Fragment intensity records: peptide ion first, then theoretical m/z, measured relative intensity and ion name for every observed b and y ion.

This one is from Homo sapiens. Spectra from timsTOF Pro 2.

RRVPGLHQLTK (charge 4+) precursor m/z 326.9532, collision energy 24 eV
peak_mz 248.160 intensity 775 id y2
peak_mz 283.680 intensity 912 id b5^2
peak_mz 313.210 intensity 513 id b2
peak_mz 313.685 intensity 999 id y5^2
peak_mz 340.222 intensity 633 id b6^2
peak_mz 408.751 intensity 682 id b7^2
peak_mz 472.780 intensity 622 id b8^2
peak_mz 566.352 intensity 579 id b5
peak_mz 679.436 intensity 524 id b6
peak_mz 816.495 intensity 535 id b7

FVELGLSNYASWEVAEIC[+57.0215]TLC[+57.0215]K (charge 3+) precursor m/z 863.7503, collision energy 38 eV
peak_mz 247.144 intensity 351 id b2
peak_mz 307.143 intensity 307 id y2
peak_mz 341.157 intensity 651 id y5^2
peak_mz 376.187 intensity 326 id b3
peak_mz 397.699 intensity 355 id y6^2
peak_mz 420.228 intensity 292 id y3
peak_mz 489.271 intensity 285 id b4
peak_mz 497.738 intensity 488 id y8^2
peak_mz 521.275 intensity 274 id y4
peak_mz 546.292 intensity 37 id b5
peak_mz 611.794 intensity 337 id y10^2
peak_mz 659.376 intensity 340 id b6
peak_mz 681.306 intensity 229 id y5
peak_mz 704.834 intensity 544 id y11^2
peak_mz 746.408 intensity 248 id b7
peak_mz 783.868 intensity 137 id y13^2
peak_mz 794.390 intensity 707 id y6
peak_mz 860.451 intensity 999 id b8
peak_mz 865.400 intensity 33 id y14^2
peak_mz 922.421 intensity 189 id y15^2
peak_mz 923.432 intensity 259 id y7
peak_mz 994.470 intensity 655 id y8
peak_mz 1023.515 intensity 133 id b9
peak_mz 1093.538 intensity 359 id y9
peak_mz 1094.552 intensity 311 id b10
peak_mz 1107.532 intensity 370 id y19^2
peak_mz 1172.053 intensity 355 id y20^2
peak_mz 1181.584 intensity 621 id b11
peak_mz 1222.581 intensity 389 id y10
peak_mz 1367.663 intensity 218 id b12
peak_mz 1408.660 intensity 285 id y11
peak_mz 1495.692 intensity 240 id y12
peak_mz 1496.706 intensity 115 id b13
peak_mz 1666.811 intensity 266 id b15

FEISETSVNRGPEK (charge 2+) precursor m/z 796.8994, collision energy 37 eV
peak_mz 277.118 intensity 797 id b2
peak_mz 707.325 intensity 648 id b6
peak_mz 799.442 intensity 999 id y7
peak_mz 886.474 intensity 797 id y8
peak_mz 987.522 intensity 729 id y9
peak_mz 1116.564 intensity 756 id y10
peak_mz 1163.569 intensity 932 id b10
peak_mz 1203.596 intensity 904 id y11
peak_mz 1220.591 intensity 797 id b11
peak_mz 1316.680 intensity 122 id y12
peak_mz 1446.686 intensity 621 id b13

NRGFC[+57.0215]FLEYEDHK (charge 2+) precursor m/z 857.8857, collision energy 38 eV
peak_mz 284.172 intensity 923 id y2
peak_mz 399.199 intensity 915 id y3
peak_mz 475.241 intensity 801 id b4
peak_mz 528.241 intensity 496 id y4
peak_mz 635.272 intensity 793 id b5
peak_mz 691.305 intensity 999 id y5
peak_mz 820.347 intensity 427 id y6
peak_mz 933.431 intensity 816 id y7
peak_mz 1024.467 intensity 793 id b8
peak_mz 1431.600 intensity 328 id b11